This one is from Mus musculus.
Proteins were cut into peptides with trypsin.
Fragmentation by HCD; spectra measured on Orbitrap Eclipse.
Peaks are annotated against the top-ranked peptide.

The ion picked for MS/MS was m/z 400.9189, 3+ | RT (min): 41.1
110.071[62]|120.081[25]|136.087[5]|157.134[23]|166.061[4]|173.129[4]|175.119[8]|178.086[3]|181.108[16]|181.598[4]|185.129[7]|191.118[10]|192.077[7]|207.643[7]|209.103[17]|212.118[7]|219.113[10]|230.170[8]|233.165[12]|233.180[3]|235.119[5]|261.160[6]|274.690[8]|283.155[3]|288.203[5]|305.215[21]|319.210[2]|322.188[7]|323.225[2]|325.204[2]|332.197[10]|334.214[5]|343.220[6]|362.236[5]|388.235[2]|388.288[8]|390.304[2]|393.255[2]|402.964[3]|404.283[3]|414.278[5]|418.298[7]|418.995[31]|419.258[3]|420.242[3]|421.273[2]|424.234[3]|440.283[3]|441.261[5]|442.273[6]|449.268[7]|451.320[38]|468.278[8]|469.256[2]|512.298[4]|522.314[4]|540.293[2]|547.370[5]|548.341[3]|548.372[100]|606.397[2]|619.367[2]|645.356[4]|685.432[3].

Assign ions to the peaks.
451.320 = y(1) +K(tmtpro) | 548.372 = y(2) +P | 274.690 = y(2)^2+ | 685.432 = y(3) +H | 343.220 = y(3)^2+ | 185.129 = b(2) +LA | 332.197 = b(3) +F | 157.134 = a(2) | 181.108 = int AH-28 | 191.118 = int AF-28 | 209.103 = int AH | 219.113 = int AF | 233.165 = int FI-28 | 235.119 = int HP | 261.160 = int FI | 322.188 = int IAH | 469.256 = int FIAH | 110.071 = imm(H) | 120.081 = imm(F) | 305.215 = cleaved tag

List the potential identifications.
LAFIAHPK(tmtpro)
Confidence: high, 90%